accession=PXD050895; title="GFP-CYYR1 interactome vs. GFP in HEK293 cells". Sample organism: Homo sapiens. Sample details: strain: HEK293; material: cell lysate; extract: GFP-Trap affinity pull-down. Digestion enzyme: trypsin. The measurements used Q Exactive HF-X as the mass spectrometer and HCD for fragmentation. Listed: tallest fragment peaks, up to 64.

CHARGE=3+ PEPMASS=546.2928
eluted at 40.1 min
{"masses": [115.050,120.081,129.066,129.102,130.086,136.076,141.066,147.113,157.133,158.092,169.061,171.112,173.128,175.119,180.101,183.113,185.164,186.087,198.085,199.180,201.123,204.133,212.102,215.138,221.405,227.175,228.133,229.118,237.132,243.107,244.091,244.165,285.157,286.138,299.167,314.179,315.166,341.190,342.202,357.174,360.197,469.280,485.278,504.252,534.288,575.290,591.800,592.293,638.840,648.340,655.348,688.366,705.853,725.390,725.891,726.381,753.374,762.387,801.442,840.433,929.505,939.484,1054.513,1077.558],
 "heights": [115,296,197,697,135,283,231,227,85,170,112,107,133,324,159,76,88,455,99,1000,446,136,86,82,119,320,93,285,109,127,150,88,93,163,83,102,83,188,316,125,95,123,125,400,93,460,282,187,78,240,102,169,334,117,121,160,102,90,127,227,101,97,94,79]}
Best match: LLDLGADVNAADKHGK (confidence 99%)
Elemental formula: C70H117N21O24 | Precursor mass error: -0.9 ppm | Matched intensity: 44% | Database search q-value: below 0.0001 | Taxon: Homo sapiens
Annotated peaks: 129.102 is y1-H2O; 130.086 is y1-NH3; 147.113 is y1; 199.180 is a2; 204.133 is y2; 227.175 is b2; 244.091 is internal-GAD; 285.157 is internal-VNA; 286.138 is internal-DLG; 315.166 is internal-ADK; 341.190 is y3; 342.202 is b3; 357.174 is internal-DLGA; 469.280 is y4; 591.800 is y12++; 648.340 is y13++; 655.348 is y6; 705.853 is y14++; 726.381 is y7; 762.387 is y15++; 840.433 is y8; 939.484 is y9; 1054.513 is y10